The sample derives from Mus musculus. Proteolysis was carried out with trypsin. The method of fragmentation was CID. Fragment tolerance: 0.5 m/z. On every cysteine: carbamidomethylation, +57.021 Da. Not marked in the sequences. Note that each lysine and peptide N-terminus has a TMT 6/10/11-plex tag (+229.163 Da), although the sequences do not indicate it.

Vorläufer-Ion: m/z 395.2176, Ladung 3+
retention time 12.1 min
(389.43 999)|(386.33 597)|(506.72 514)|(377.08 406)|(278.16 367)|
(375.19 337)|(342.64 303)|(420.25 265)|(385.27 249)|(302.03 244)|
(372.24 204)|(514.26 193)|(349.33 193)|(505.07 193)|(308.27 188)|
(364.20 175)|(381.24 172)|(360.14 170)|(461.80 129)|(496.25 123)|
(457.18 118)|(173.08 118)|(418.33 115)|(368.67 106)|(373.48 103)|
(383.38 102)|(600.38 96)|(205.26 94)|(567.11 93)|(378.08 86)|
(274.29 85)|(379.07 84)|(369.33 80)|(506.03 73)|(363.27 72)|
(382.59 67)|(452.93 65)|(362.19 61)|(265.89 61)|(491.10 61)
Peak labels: [(349.33, "y3 +SSR"), (420.25, "y4 +A"), (386.33, "b1 +R"), (265.89, "b3++ +GS"), (382.59, "b5++ +SF"), (418.33, "b6++ +A"), (461.80, "b7++ +S"), (362.19, "y7-H2O++"), (452.93, "b7-H2O++"), (389.43, "parent-H2O+++")]
Match: RGSSFASSR (0.99)
Elemental formula: C46[13C]4H83N16[15N]O16
Theoretical neutral mass: 1182.6308 Da
Mass error: +0.1 ppm
Bond coverage: 5 of 8
Organism: Mus musculus
Order not fixed by the main ion series: G2-S3, S4-F5, S8-R9